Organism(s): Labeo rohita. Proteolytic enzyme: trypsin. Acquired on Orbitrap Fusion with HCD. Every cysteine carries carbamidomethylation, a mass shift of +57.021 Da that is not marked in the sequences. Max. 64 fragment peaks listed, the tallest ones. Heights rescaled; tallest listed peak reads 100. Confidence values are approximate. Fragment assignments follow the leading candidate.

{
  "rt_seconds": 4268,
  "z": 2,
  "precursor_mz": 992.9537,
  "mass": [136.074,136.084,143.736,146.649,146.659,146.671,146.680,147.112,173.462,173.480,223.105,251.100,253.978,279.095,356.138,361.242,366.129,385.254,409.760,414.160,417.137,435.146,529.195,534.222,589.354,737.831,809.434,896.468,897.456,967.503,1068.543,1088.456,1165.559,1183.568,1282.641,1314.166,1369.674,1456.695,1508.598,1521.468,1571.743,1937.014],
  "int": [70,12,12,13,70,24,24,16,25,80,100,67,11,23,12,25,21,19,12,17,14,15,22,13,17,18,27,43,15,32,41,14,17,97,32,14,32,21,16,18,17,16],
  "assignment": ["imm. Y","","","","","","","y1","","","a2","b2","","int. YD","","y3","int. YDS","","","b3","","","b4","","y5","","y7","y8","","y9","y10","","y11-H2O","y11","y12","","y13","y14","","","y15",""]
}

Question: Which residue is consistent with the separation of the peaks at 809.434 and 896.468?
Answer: With a residue mass of 87.032, serine (S) matches the gap of 87.034.

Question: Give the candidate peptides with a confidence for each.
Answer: SYYDSSVDTASGYVETIK
How sure: 99%
Also possible: -

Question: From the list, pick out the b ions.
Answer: b2, b3 and b4.

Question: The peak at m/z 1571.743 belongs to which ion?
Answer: m/z 1571.743 = y15; the last 15 residues (DSSVDTASGYVETIK), charge 1+.

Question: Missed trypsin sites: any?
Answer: Missed cleavages: none.